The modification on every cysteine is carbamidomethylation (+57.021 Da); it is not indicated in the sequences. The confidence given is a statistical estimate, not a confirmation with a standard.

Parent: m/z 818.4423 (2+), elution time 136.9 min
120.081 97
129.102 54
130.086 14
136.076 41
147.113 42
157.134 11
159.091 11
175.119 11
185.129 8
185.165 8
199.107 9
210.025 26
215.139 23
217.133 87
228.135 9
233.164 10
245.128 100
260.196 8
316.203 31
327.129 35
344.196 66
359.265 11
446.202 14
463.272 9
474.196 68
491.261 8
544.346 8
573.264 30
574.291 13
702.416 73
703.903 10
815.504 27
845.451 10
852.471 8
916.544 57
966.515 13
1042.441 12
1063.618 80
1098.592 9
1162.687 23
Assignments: 147.113: y1, 260.196: y2, 359.265: y3, 544.346: y5, 702.416: y7, 815.504: y8, 916.544: y9, 1063.618: y10, 1162.687: y11, 703.903: y13++, 327.129: b3, 474.196: b4, 573.264: b5, 129.102: y1-H2O, 130.086: y1-NH3, 446.202: a4, 215.139: int TL, 217.133: int PF-CO, 228.135: int QV, 245.128: int PF, 344.196: int PFV, 491.261: int PFVF, 120.081: imm F
Peptide matches:
1) (+43.01)-GEPFVFTLGTGQVIK | 90%
Intensity explained: 80%; Backbone bonds with an ion: 11 of 14; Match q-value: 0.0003; Organism: Nematostella vectensis; Order taken from the database: G1-E2, G9-T10, G11-Q12

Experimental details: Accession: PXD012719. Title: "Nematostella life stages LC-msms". The sample originates from Nematostella vectensis. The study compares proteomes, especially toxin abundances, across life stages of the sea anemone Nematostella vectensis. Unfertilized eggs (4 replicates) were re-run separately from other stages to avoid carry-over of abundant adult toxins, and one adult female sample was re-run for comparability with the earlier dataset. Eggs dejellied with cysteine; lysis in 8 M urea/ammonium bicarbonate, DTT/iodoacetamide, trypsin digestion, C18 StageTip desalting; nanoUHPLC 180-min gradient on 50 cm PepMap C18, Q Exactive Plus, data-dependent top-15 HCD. The proteins had been digested by trypsin. Tandem mass spectra were obtained by HCD.